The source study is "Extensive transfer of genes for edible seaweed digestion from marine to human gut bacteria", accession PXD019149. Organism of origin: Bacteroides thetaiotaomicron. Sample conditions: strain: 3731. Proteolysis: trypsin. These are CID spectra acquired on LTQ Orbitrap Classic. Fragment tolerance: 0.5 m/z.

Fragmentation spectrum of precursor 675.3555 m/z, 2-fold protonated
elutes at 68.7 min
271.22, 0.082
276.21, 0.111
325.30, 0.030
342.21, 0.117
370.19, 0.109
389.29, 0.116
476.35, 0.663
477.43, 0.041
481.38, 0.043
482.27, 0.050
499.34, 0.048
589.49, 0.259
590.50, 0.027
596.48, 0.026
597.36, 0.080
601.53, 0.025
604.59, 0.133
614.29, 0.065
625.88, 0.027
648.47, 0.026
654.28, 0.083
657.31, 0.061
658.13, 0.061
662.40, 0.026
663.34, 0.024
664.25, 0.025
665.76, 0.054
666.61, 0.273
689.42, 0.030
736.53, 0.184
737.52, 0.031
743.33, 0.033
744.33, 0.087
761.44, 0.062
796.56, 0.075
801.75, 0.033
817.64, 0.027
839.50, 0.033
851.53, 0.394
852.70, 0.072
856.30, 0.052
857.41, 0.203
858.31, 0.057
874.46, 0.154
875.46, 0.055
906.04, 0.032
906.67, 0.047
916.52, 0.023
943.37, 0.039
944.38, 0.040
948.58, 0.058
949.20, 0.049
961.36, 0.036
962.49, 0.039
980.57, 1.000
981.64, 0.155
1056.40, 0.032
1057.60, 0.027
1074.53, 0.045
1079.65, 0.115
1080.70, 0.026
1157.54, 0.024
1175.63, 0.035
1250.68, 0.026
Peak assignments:
ion	m/z
y2 +TR	276.21
y3 +L	389.29
y4 +S	476.35
y5 +I	589.49
y6 +F	736.53
y7 +D	851.53
y8 +E	980.57
y9 +V	1079.65
y11 +GN	1250.68
y11++	625.88
b3 +VGN	271.22
b4 +V	370.19
b5 +E	499.34
b6 +D	614.29
b7 +F	761.44
b8 +I	874.46
b10 +SL	1074.53
y8-H2O	962.49
b5-H2O	481.38
b5-NH3	482.27
b7-H2O	743.33
b7-NH3	744.33
b8-NH3	857.41
a4	342.21
b6-NH3 or y10++	597.36
parent-H2O++	666.61
y4 M+1	477.43
y5 M+1	590.50
y6 M+1	737.52
y7 M+1	852.70
b8-NH3 M+1	858.31
b8 M+1	875.46
y8 M+1	981.64
y9 M+1	1080.70
Likeliest peptide: VGNVEDFISLTR
ID confidence: 99%
Next best: none
Molecular formula: C59H96N16O20
Matched intensity: 79%
Bond coverage: 9 of 11
Precursor neutral mass: 1348.696 Da